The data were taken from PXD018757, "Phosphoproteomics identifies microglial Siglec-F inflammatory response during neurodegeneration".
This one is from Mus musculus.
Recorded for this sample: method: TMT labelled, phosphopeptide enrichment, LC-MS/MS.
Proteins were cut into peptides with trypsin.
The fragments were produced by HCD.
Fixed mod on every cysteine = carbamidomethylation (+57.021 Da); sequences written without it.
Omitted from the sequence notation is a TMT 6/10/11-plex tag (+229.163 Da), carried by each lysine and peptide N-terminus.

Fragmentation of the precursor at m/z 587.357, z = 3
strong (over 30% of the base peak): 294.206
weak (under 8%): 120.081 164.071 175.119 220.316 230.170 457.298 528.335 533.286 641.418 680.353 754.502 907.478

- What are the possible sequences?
  1. VQAILVNIFGGIMR, high, 99%

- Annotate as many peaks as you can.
  imm F: 120.081
y1: 175.119
cleaved tag: 230.170
b2: 457.298
b3: 528.335
y5: 533.286
b4: 641.418
y6: 680.353
b5: 754.502
y8: 907.478